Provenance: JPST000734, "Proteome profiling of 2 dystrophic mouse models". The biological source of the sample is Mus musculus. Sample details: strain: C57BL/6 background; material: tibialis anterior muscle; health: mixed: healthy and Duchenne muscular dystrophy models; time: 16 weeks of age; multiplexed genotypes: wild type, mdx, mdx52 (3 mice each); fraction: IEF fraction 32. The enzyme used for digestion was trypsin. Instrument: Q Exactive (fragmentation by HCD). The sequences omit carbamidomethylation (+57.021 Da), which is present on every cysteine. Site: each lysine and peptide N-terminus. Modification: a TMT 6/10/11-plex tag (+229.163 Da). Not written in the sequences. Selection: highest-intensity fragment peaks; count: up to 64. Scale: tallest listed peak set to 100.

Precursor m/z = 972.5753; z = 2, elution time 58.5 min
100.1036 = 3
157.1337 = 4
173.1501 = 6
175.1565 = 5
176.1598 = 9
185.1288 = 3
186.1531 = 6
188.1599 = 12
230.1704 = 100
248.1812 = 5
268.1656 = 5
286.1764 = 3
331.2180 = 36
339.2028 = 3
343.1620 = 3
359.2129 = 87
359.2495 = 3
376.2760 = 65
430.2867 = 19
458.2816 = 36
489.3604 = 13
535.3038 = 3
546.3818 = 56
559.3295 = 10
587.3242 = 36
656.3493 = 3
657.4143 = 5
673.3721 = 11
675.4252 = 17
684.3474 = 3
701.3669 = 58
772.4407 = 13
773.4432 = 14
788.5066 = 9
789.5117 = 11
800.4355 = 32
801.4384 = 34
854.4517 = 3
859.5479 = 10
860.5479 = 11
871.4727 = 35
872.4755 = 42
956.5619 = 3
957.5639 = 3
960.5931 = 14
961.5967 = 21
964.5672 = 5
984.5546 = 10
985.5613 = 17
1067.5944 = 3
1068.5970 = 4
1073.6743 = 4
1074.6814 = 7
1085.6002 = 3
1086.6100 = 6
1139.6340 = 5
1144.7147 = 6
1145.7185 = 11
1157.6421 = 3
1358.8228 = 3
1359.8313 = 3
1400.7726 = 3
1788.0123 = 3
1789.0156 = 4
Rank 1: EVENVAITALEGLK
Probability correct: 0.99
Modifications: only the fixed ones | Formula: C81[13C]8H152N18[15N]2O27 | Explained intensity: 73% | Bonds covered: 13 of 13 | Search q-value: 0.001 | Source protein: Creatine kinase S-type, mitochondrial (Ckmt2, Q6P8J7) | Residues: 187-200 | Order not shown by the fragments: none
Annotated peaks:
100.1036 = 3 unassigned
157.1337 = 4 int(AI-CO)
173.1501 = 6 unassigned
175.1565 = 5 unassigned
176.1598 = 9 unassigned
185.1288 = 3 int(AI)
186.1531 = 6 unassigned
188.1599 = 12 unassigned
230.1704 = 100 cleaved tag
248.1812 = 5 unassigned
268.1656 = 5 int(AIT-H2O)
286.1764 = 3 int(AIT)
331.2180 = 36 a(1)
339.2028 = 3 unassigned
343.1620 = 3 int(VEN)
359.2129 = 87 b(1)
359.2495 = 3 y(1)-NH3
376.2760 = 65 y(1)
430.2867 = 19 a(2)
458.2816 = 36 b(2)
489.3604 = 13 y(2)
535.3038 = 3 unassigned
546.3818 = 56 y(3)
559.3295 = 10 a(3)
587.3242 = 36 b(3)
656.3493 = 3 unassigned
657.4143 = 5 y(4)-H2O
673.3721 = 11 a(4)
675.4252 = 17 y(4)
684.3474 = 3 b(4)-NH3
701.3669 = 58 b(4)
772.4407 = 13 a(5)
773.4432 = 14 unassigned
788.5066 = 9 y(5)
789.5117 = 11 unassigned
800.4355 = 32 b(5)
801.4384 = 34 unassigned
854.4517 = 3 b(6)-NH3
859.5479 = 10 y(6)
860.5479 = 11 unassigned
871.4727 = 35 b(6)
872.4755 = 42 unassigned
956.5619 = 3 a(7)
957.5639 = 3 a(7) 13C
960.5931 = 14 y(7)
961.5967 = 21 unassigned
964.5672 = 5 unassigned
984.5546 = 10 b(7)
985.5613 = 17 unassigned
1067.5944 = 3 b(8)-H2O
1068.5970 = 4 unassigned
1073.6743 = 4 y(8)
1074.6814 = 7 unassigned
1085.6002 = 3 b(8)
1086.6100 = 6 unassigned
1139.6340 = 5 unassigned
1144.7147 = 6 y(9)
1145.7185 = 11 unassigned
1157.6421 = 3 unassigned
1358.8228 = 3 unassigned
1359.8313 = 3 unassigned
1400.7726 = 3 unassigned
1788.0123 = 3 unassigned
1789.0156 = 4 unassigned